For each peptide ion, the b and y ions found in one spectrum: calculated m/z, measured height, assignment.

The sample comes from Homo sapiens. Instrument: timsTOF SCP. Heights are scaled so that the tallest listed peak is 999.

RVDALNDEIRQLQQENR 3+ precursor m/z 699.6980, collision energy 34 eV
<pre>
289.162   559 y2
371.204   300 b3
555.325   740 b5
591.815   999 b10^2+
592.828   678 y9^2+
657.350   992 y10^2+
674.322   384 y5
712.386   272 b12^2+
784.395   433 b7
787.406   475 y6
828.427   433 y13^2+
863.945   307 y14^2+
904.966   650 b15^2+
913.437   601 b8
970.993   545 y16^2+
</pre>

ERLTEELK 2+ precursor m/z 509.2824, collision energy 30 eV
<pre>
260.197   36 y2
286.151   230 b2
389.239   431 y3
399.235   345 b3
500.283   277 b4
619.330   32 y5
629.325   999 b5
732.414   241 y6
758.368   956 b6
871.452   399 b7
888.515   266 y7
</pre>

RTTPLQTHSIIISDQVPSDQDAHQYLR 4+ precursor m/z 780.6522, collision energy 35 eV
<pre>
358.696   412 y5^2+
451.266   480 y3
468.257   999 b8^2+
511.773   447 b9^2+
515.757   382 y8^2+
568.315   412 b10^2+
569.341   465 b5
624.857   458 b11^2+
665.313   356 y11^2+
681.399   530 b12^2+
714.847   337 y12^2+
724.915   307 b13^2+
782.428   363 b14^2+
787.421   220 y6
798.447   318 b7
846.457   465 b15^2+
879.906   295 y15^2+
902.448   295 y7
936.448   235 y16^2+
992.990   484 y17^2+
1030.506   295 y8
1045.547   356 b19^2+
1093.048   337 y19^2+
1329.618   182 y11
</pre>

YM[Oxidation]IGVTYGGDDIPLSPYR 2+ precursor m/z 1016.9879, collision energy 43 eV
<pre>
424.190   428 b3
435.235   999 y3
481.212   663 b4
522.267   457 y4
580.280   720 b5
635.351   492 y5
681.328   500 b6
732.404   828 y6
844.391   599 b7
845.488   257 y7
1073.461   407 b10
1132.563   378 y10
1189.585   200 y11
1352.648   428 y12
1598.741   571 b15
</pre>

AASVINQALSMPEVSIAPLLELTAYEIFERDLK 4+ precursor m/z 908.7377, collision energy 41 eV
<pre>
442.266   834 b5
755.405   806 b8
870.464   999 y14^2+
927.006   861 y15^2+
1067.593   935 y18^2+
1086.561   715 b11
1273.691   495 y22^2+
</pre>

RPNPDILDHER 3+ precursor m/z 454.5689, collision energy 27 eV
<pre>
233.132   231 b4^2+
254.161   334 b2
278.627   328 y4^2+
304.162   312 y2
335.169   351 y5^2+
368.204   542 b3
391.711   209 y6^2+
441.220   999 y3
449.225   554 y7^2+
497.751   267 y8^2+
554.773   195 y9^2+
556.247   626 y4
580.284   943 b5
594.294   261 b10^2+
603.299   253 y10^2+
669.331   768 y5
693.368   715 b6
782.416   61 y6
806.452   217 b7
897.442   200 y7
921.479   156 b8
994.495   75 y8
1108.538   58 y9
</pre>

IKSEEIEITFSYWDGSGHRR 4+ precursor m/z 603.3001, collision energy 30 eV
<pre>
485.734   603 y8^2+
567.265   972 y9^2+
587.304   396 b5
610.781   999 y10^2+
669.354   650 y6
684.316   939 y11^2+
700.388   537 b6
734.839   677 y12^2+
829.430   644 b7
912.445   610 y15^2+
</pre>

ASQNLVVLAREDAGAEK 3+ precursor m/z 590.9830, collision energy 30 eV
<pre>
347.193   392 y3
401.178   612 b4
438.215   480 y8^2+
473.733   416 y9^2+
475.251   255 y5
514.262   401 b5
530.275   744 y10^2+
579.809   500 y11^2+
613.330   465 b6
629.344   578 y12^2+
684.367   230 b13^2+
685.886   504 y13^2+
719.321   367 y7
742.907   999 y14^2+
806.936   568 y15^2+
825.483   397 b8
896.520   299 b9
946.459   191 y9
1059.543   397 y10
1158.611   127 y11
1370.764   225 y13
</pre>

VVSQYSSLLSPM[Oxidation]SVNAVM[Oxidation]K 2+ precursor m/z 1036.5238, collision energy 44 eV
<pre>
294.148   793 y2
577.298   507 b5
578.297   500 y5
677.365   573 y6
751.362   999 b7
764.397   353 y7
864.446   771 b8
911.432   294 y8
977.530   654 b9
1008.485   933 y9
1064.562   610 b10
1095.517   301 y10
1161.615   558 b11
1208.601   514 y11
1408.717   353 y13
</pre>

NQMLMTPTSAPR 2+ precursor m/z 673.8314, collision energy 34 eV
<pre>
243.109   565 b2
487.233   659 b4
628.341   999 y6
729.389   613 y7
860.429   792 y8
973.514   631 y9
1104.554   85 y10
</pre>